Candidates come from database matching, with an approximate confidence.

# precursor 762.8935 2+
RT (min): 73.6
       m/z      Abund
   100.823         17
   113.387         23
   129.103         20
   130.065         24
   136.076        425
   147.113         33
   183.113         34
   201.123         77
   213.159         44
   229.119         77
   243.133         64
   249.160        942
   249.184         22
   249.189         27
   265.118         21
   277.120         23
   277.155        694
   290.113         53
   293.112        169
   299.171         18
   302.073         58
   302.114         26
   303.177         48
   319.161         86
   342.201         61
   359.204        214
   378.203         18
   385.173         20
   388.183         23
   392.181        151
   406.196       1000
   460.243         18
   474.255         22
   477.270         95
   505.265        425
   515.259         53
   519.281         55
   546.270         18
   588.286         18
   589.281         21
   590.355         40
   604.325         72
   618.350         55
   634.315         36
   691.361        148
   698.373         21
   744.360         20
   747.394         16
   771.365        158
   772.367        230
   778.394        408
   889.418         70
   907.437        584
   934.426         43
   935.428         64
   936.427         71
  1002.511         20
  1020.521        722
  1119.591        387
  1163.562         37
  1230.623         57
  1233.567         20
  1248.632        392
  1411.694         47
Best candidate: LYEVLESSVVSGDK (confidence 0.99)
Modifications: none
Molecular formula: C67H109N15O25
Precursor error: +0.4 ppm
Intensity explained: 83%
Precursor neutral mass: 1523.772 Da
Order not fixed by the main ion series: G12-D13
Ions assigned: 406.196 is b3, 249.160 is a2, 1020.521 is b9, 277.155 is b2, 907.437 is y9, 136.076 is immonium Y, 505.265 is b4, 778.394 is y8, 1248.632 is y12, 1119.591 is b10, 293.112 is YE internal, 392.181 is YEV internal, 691.361 is y7, 477.270 is a4, 319.161 is y3, 201.123 is EV-CO internal, 229.119 is EV internal, 604.325 is y6, 889.418 is y9-H2O, 243.133 is LE internal, 342.201 is EVL internal, 1230.623 is y12-H2O, 618.350 is b5, 1411.694 is y13, 213.159 is VL internal, 590.355 is a5, 147.113 is y1, 388.183 is b3-H2O, 265.118 is YE-CO internal, 129.103 is y1-H2O, 1002.511 is b9-H2O, 378.203 is a3, 747.394 is b6

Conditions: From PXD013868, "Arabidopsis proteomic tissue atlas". Species of origin: Arabidopsis thaliana. Sample conditions: strain: Columbia-0; genotype: wild type. Digested with trypsin. Instrument = Q Exactive HF; fragmentation = HCD.